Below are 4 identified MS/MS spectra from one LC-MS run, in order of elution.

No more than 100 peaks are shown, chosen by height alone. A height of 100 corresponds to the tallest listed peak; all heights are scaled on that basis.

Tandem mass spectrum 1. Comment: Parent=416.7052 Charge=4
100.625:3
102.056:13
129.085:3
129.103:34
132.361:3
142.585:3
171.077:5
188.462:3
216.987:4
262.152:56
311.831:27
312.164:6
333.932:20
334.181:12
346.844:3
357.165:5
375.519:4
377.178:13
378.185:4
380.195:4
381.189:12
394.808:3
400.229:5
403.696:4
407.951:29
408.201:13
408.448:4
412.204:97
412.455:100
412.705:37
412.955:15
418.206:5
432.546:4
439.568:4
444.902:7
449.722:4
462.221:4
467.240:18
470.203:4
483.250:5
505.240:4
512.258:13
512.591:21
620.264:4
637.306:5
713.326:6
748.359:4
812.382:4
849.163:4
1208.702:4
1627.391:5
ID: ESDRKDGKKDQDSR 99%
Formula: C64H110N24O28
Explained intensity: 74%
Organism: Homo sapiens
Fragment matches: 102.056 -> a1, 262.152 -> y2, 311.831 -> y8³⁺, 312.164 -> y8³⁺ iso1, 333.932 -> y11⁴⁺, 334.181 -> y11⁴⁺ iso1, 357.165 -> b6-H2O²⁺, 377.178 -> y3, 378.185 -> y3 iso1, 400.229 -> internal DRK, 412.204 -> prec-H2O⁴⁺, 412.455 -> prec-NH3⁴⁺, 412.705 -> prec-NH3⁴⁺ iso1, 412.955 -> prec-NH3⁴⁺ iso2, 444.902 -> y11³⁺, 449.722 -> b8-H2O²⁺, 467.240 -> y8²⁺, 470.203 -> b4-H2O, 483.250 -> y12³⁺, 505.240 -> y4, 512.258 -> y13³⁺, 512.591 -> y13³⁺ iso1, 620.264 -> y5, 713.326 -> b6-H2O, 748.359 -> y6

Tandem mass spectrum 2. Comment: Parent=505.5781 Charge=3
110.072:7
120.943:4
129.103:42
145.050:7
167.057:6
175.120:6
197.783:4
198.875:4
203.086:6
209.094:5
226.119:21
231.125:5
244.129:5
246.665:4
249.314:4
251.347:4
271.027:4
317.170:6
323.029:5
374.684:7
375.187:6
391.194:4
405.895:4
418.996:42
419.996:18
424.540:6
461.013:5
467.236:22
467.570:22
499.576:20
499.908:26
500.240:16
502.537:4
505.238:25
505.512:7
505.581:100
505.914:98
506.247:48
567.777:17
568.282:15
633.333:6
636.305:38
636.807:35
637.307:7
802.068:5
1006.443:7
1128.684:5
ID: DKHKEEDKNSER 99%
Formula: C60H99N21O25
Explained intensity: 71%
Organism: Homo sapiens
Fragment matches: 110.072 -> imm. H, 175.120 -> y1, 226.119 -> b2-H2O, 244.129 -> b2, 317.170 -> y5²⁺, 374.684 -> y6²⁺, 375.187 -> y6²⁺ iso1, 391.194 -> y3, 424.540 -> y10³⁺, 467.236 -> y11³⁺, 467.570 -> y11³⁺ iso1, 499.576 -> prec-H2O³⁺, 499.908 -> prec-NH3³⁺, 500.240 -> prec-NH3³⁺ iso1, 505.581 -> prec³⁺, 505.914 -> prec³⁺ iso1, 506.247 -> prec³⁺ iso2, 567.777 -> y9²⁺, 568.282 -> y9²⁺ iso1, 633.333 -> y5, 636.305 -> y10²⁺, 636.807 -> y10²⁺ iso1, 637.307 -> y10²⁺ iso2, 1006.443 -> y8

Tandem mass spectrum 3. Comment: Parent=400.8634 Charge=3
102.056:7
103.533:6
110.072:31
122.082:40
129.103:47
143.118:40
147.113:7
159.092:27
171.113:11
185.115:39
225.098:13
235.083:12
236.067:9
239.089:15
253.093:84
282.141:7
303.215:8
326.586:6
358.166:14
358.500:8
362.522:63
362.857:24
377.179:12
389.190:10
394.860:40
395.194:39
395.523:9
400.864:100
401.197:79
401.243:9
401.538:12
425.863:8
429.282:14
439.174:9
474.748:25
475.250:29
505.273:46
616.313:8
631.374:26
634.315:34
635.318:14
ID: DHWKESDRK 99%
Formula: C51H77N17O17
Explained intensity: 71%
Organism: Homo sapiens
Fragment matches: 102.056 -> imm. E, 110.072 -> imm. H, 129.103 -> y1-H2O, 147.113 -> y1, 159.092 -> imm. W, 225.098 -> a2, 235.083 -> b2-H2O, 253.093 -> b2, 303.215 -> y2, 362.522 -> y8³⁺, 362.857 -> y8³⁺ iso1, 394.860 -> prec-H2O³⁺, 395.194 -> prec-H2O³⁺ iso1, 400.864 -> prec³⁺, 401.197 -> prec³⁺ iso1, 439.174 -> b3, 474.748 -> y7²⁺, 475.250 -> y7²⁺ iso1, 505.273 -> y4, 634.315 -> y5, 635.318 -> y5 iso1

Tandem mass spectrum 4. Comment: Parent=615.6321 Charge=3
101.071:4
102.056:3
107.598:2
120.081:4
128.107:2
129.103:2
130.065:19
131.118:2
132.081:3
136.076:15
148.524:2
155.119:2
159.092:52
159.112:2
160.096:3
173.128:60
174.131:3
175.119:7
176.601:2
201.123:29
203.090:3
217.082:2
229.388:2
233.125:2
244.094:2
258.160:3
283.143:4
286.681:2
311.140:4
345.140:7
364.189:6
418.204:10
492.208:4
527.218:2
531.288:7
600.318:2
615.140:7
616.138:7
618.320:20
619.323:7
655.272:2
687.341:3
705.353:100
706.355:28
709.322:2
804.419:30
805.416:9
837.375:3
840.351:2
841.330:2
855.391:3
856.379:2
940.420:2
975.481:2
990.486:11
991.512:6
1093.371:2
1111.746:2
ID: TVYFSEQWVSSLNER 99%
Formula: C83H121N21O27
Explained intensity: 81%
Organism: Homo sapiens
Fragment matches: 101.071 -> imm. Q, 102.056 -> imm. E, 120.081 -> imm. F, 136.076 -> imm. Y, 159.092 -> imm. W, 160.096 -> imm. W iso1, 173.128 -> a2, 174.131 -> a2 iso1, 175.119 -> y1, 201.123 -> b2, 217.082 -> internal SE, 244.094 -> internal NE, 283.143 -> internal YF-CO, 311.140 -> internal YF, 345.140 -> internal SEQ, 364.189 -> b3, 418.204 -> y3, 492.208 -> internal FSEQ, 531.288 -> y4, 618.320 -> y5, 619.323 -> y5 iso1, 687.341 -> y6-H2O, 705.353 -> y6, 706.355 -> y6 iso1, 709.322 -> b6-H2O, 804.419 -> y7, 805.416 -> y7 iso1, 837.375 -> b7-H2O, 855.391 -> b7

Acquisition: The sample was taken from Homo sapiens. Sample details: strain: HEK293; material: cells; extract: anti-FLAG immunoprecipitate. Protease for the digest: trypsin. Fragmentation = HCD.